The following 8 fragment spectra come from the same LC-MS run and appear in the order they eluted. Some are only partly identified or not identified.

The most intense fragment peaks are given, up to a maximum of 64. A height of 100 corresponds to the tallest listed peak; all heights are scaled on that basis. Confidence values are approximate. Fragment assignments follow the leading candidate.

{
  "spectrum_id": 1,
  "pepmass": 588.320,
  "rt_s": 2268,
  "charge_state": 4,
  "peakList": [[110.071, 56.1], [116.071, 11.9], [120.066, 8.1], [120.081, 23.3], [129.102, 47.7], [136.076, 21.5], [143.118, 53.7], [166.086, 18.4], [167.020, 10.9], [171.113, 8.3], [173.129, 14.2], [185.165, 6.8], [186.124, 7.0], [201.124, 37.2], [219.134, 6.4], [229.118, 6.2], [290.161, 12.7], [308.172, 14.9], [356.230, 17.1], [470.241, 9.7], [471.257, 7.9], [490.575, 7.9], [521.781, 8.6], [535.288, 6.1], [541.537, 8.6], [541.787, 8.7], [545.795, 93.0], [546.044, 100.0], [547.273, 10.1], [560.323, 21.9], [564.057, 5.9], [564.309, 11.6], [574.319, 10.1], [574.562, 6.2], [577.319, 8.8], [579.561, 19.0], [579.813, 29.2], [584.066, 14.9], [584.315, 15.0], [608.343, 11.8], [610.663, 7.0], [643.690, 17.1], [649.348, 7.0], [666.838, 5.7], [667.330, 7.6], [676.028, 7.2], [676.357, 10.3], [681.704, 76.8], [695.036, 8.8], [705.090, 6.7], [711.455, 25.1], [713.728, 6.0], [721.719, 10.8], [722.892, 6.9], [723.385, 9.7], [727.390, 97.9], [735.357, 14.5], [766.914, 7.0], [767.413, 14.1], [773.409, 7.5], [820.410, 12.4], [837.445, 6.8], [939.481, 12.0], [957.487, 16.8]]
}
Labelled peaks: [(116.071, "y1+"), (711.455, "y6+"), (356.230, "y6++"), (722.892, "y12++"), (773.409, "y13++"), (837.445, "y14++"), (610.663, "y15+++"), (643.690, "y16+++"), (681.704, "y17+++"), (727.390, "y18+++"), (545.795, "y18++++"), (171.113, "b2+"), (308.172, "b3+"), (820.410, "b14++"), (547.273, "b14+++"), (290.161, "b3-H2O+"), (143.118, "a2+"), (584.066, "p-NH3++++"), (110.071, "imm H"), (120.081, "imm F"), (546.044, "y18++++ iso1"), (584.315, "p-NH3++++ iso1")]
Rank 1: GLHNVRQTSMFPRDPKRLTP (prob. 90%)
Calculated mass: 2349.2488 Da
Explained intensity: 57%
Backbone bonds with an ion: 9 of 19
Observed mass: 2349.251 Da

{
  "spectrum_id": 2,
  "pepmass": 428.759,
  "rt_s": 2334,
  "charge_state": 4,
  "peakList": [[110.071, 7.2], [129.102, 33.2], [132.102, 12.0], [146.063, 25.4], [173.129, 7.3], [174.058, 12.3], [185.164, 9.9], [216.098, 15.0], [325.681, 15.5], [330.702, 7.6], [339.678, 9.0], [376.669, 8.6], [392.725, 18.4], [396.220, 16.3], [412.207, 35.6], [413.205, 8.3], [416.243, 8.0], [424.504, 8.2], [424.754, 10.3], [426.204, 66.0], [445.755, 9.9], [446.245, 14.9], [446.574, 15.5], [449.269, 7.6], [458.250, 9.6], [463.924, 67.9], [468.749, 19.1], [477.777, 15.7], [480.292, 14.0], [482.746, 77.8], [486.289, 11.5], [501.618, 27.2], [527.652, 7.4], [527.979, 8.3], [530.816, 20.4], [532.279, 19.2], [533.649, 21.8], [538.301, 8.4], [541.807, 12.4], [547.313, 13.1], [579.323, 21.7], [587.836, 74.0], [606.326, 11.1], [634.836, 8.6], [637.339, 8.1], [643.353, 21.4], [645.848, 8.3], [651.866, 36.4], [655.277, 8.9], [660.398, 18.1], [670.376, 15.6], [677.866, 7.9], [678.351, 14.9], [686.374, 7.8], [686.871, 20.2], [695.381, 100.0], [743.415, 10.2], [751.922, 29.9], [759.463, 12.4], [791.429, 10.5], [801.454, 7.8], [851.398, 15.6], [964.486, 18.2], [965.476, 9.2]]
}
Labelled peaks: [(132.102, "y1+"), (392.725, "b6++"), (449.269, "b7++"), (477.777, "b8++"), (541.807, "b9++"), (606.326, "b10++"), (670.376, "b11++"), (424.504, "p-NH3++++"), (424.754, "p-NH3++++ iso1")]
Rank 1: RRQLETLGQEKLKL (prob. 90%)
Calculated mass: 1711.0105 Da
Explained intensity: 9%
Backbone bonds with an ion: 7 of 13
Observed mass: 1711.007 Da

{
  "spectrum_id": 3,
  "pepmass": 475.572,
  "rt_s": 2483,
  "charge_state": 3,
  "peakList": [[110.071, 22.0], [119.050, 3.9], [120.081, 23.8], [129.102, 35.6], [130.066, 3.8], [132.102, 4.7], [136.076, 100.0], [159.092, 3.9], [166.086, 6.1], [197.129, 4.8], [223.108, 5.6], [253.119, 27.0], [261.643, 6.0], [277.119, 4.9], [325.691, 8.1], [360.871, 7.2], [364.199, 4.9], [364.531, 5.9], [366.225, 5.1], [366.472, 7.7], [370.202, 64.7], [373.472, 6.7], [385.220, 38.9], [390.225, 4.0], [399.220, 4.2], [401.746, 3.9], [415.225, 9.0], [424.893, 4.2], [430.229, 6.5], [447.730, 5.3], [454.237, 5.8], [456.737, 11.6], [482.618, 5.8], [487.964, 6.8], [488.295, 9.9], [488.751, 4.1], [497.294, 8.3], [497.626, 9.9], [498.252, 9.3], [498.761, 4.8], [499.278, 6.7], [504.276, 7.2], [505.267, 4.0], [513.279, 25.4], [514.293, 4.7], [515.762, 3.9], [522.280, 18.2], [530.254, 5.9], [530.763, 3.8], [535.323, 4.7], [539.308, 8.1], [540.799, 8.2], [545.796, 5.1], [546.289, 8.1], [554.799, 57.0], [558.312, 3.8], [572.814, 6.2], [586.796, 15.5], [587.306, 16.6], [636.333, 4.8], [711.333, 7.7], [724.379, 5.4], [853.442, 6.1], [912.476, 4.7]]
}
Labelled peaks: [(253.119, "y2+"), (385.220, "b3+"), (522.280, "b4+"), (261.643, "b4++"), (325.691, "b5++"), (399.220, "b6++"), (912.476, "b7+"), (456.737, "b7++"), (513.279, "b8++"), (586.796, "b9++"), (711.333, "y6-CH4SO+"), (390.225, "b6-H2O++"), (447.730, "b7-H2O++"), (454.237, "p-CH4SO+++"), (110.071, "imm H"), (120.081, "imm F"), (136.076, "imm Y")]
Rank 1: RLDHKFDLM(+15.99)YA (prob. 99%)
Calculated mass: 1423.6918 Da
Explained intensity: 43%
Backbone bonds with an ion: 7 of 10
Observed mass: 1423.694 Da

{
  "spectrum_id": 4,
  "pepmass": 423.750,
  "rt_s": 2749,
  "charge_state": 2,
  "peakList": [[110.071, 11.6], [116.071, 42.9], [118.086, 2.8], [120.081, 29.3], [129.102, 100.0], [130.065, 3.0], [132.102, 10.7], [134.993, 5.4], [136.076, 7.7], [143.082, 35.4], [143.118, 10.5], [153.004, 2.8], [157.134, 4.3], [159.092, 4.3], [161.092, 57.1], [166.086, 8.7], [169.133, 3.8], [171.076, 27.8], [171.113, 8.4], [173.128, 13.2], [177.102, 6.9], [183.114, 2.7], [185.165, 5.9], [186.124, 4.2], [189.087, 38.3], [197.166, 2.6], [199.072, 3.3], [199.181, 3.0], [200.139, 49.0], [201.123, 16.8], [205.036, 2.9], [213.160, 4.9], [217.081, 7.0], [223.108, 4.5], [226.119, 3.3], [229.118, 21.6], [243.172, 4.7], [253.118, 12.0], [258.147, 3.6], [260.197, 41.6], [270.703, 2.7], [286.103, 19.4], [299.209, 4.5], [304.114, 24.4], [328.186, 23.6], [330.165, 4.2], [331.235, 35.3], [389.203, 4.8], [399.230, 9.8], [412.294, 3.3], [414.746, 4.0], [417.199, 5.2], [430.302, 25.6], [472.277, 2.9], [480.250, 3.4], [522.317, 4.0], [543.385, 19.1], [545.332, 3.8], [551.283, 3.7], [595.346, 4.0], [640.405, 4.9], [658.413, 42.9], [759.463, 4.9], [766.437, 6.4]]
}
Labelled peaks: [(132.102, "y1+"), (260.197, "y2+"), (331.235, "y3+"), (430.302, "y4+"), (543.385, "y5+"), (658.413, "y6+"), (759.463, "y7+"), (189.087, "b2+"), (304.114, "b3+"), (417.199, "b4+"), (243.172, "y2-NH3+"), (412.294, "y4-H2O+"), (640.405, "y6-H2O+"), (171.076, "b2-H2O+"), (286.103, "b3-H2O+"), (161.092, "a2+"), (389.203, "a4+"), (414.746, "p-H2O++"), (143.118, "internal VA-CO"), (171.113, "internal VA"), (185.165, "internal LV-CO"), (199.072, "internal TD-H2O"), (200.139, "internal AK"), (201.123, "internal DL-CO"), (213.160, "internal LV"), (217.081, "internal TD"), (229.118, "internal DL"), (299.209, "internal VAK"), (328.186, "internal DLV"), (330.165, "internal TDL")]
Rank 1: STDLVAKL (prob. 99%)
Calculated mass: 845.4858 Da
Explained intensity: 60%
Backbone bonds with an ion: 7 of 7
Observed mass: 845.485 Da

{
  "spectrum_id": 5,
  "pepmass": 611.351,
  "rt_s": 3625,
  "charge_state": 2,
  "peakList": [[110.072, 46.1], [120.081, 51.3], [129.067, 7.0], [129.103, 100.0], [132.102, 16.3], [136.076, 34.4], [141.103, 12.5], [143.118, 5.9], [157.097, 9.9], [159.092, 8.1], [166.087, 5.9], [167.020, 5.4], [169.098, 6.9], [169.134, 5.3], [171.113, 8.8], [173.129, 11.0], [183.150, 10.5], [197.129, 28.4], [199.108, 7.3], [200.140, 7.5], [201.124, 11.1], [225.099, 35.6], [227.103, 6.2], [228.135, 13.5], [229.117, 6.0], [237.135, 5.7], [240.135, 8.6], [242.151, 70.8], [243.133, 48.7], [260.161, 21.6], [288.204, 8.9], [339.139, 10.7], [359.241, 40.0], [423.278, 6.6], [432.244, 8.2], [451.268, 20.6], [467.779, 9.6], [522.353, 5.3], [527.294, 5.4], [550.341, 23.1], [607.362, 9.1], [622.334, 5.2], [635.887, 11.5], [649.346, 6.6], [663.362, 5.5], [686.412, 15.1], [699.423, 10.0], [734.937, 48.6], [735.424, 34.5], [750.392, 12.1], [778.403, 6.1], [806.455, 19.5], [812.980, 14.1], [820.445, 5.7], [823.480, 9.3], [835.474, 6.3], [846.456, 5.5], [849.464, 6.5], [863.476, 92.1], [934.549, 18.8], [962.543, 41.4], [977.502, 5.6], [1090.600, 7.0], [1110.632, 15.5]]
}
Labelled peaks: [(132.102, "y1+"), (260.161, "y2+"), (201.124, "b2+"), (451.268, "b4+"), (550.341, "b5+"), (607.362, "b6+"), (735.424, "b7+"), (806.455, "b8+"), (863.476, "b9+"), (432.244, "b9++"), (962.543, "b10+"), (1090.600, "b11+"), (242.151, "y2-H2O+"), (243.133, "y2-NH3+"), (846.456, "b9-NH3+"), (173.129, "a2+"), (934.549, "a10+"), (228.135, "internal AGV"), (110.072, "imm H")]
Rank 1: ISIHVGQAGVQI (prob. 99%)
Calculated mass: 1220.6877 Da
Explained intensity: 44%
Backbone bonds with an ion: 9 of 11
Observed mass: 1220.687 Da

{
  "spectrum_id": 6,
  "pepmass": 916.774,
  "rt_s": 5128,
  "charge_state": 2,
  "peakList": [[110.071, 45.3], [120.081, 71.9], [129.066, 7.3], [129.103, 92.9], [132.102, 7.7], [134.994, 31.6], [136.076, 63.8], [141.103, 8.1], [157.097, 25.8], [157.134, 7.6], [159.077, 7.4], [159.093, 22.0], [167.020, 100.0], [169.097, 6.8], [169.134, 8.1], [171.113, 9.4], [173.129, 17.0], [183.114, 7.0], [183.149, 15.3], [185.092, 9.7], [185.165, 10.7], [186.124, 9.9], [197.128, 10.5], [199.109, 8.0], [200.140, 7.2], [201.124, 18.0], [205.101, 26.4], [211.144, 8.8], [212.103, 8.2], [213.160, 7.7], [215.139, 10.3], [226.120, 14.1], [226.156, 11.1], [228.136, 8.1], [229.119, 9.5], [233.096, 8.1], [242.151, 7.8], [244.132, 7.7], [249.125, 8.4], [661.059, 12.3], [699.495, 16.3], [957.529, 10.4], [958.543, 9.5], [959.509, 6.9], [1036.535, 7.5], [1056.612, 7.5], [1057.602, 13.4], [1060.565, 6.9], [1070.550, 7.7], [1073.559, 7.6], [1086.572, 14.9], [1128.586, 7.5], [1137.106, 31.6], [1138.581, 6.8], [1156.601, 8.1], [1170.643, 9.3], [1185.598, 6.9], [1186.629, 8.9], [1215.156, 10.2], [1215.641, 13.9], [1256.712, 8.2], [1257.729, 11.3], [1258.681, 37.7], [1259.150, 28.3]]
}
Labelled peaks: no assignments
Rank 1: none found
Observed mass: 1831.533 Da

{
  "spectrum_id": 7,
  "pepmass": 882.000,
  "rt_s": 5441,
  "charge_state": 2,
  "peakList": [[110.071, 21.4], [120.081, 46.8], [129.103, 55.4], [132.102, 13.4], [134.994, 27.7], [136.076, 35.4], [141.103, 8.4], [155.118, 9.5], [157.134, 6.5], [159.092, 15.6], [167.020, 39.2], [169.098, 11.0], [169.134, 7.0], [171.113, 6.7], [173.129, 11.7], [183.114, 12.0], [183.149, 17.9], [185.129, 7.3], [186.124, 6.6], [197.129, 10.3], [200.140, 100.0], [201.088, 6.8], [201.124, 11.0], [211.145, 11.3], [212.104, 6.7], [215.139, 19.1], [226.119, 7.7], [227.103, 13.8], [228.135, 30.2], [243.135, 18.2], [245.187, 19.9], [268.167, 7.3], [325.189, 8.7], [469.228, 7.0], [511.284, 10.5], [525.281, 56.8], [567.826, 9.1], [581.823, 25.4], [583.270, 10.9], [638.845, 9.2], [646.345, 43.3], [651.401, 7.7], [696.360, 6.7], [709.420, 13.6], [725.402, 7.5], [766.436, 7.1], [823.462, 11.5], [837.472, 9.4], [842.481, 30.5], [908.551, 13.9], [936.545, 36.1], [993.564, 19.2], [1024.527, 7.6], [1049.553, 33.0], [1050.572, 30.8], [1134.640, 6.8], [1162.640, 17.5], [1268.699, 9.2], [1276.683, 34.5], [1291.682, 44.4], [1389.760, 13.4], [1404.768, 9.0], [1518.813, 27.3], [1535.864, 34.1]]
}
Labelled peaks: [(132.102, "y1+"), (245.187, "y2+"), (1268.699, "y11+"), (1535.864, "y14+"), (228.135, "b2+"), (325.189, "b3+"), (651.401, "b6+"), (837.472, "b7+"), (936.545, "b8+"), (993.564, "b9+"), (1276.683, "b12+"), (638.845, "b12++"), (1389.760, "b13+"), (1518.813, "b14+"), (200.140, "a2+"), (908.551, "a8+"), (212.104, "internal GGP"), (268.167, "internal PAV"), (469.228, "internal PEIE"), (709.420, "internal PAVRWV"), (159.092, "imm W")]
Rank 1: NLPAVRWVGGPEIELI (prob. 99%)
Calculated mass: 1761.9778 Da
Explained intensity: 35%
Backbone bonds with an ion: 11 of 15
Observed mass: 1761.985 Da

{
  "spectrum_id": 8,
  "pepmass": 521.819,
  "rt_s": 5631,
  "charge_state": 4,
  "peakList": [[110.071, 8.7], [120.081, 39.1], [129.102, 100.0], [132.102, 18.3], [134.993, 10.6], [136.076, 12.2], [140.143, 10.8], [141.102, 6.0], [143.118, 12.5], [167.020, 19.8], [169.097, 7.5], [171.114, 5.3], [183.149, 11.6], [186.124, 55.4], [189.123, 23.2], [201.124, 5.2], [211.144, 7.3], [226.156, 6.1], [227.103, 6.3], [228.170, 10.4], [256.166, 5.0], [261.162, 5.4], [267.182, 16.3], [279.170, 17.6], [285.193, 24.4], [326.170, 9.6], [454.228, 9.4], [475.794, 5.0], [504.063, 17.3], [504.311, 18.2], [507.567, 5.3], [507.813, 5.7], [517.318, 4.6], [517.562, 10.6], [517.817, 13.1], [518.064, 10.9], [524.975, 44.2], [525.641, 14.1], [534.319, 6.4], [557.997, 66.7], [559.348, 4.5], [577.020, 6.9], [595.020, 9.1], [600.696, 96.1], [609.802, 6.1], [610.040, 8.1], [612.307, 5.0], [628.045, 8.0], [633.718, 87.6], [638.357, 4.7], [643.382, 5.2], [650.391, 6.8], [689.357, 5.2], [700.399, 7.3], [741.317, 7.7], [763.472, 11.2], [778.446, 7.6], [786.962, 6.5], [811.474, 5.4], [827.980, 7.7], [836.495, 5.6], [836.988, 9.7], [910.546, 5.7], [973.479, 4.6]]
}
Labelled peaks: [(786.962, "y15++"), (524.975, "y15+++"), (836.495, "y16++"), (557.997, "y16+++"), (600.696, "y17+++"), (633.718, "y18+++"), (507.567, "y19++++"), (186.124, "b2+"), (285.193, "b3+"), (643.382, "y12-NH3++"), (700.399, "y13-NH3++"), (778.446, "y15-NH3++"), (827.980, "y16-NH3++"), (169.097, "b2-NH3+"), (267.182, "b3-H2O+"), (517.318, "p-H2O++++"), (517.562, "p-NH3++++"), (143.118, "internal IG-CO"), (171.114, "internal IG"), (201.124, "internal VT"), (228.170, "internal KV"), (256.166, "internal VGV"), (120.081, "imm F"), (507.813, "y19++++ iso1"), (517.817, "p-NH3++++ iso1"), (518.064, "p-NH3++++ iso2")]
Rank 1: GKVKVGVNGFGRIGRLVTRA (prob. 90%)
Calculated mass: 2083.2491 Da
Explained intensity: 56%
Backbone bonds with an ion: 5 of 19
Observed mass: 2083.247 Da

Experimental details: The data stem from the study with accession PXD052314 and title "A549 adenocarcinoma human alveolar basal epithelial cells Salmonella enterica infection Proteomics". Organisms in this study: Escherichia coli and Homo sapiens. The analysis was done without digesting the sample with a protease. Spectra were recorded on Orbitrap Exploris 480 using HCD fragmentation.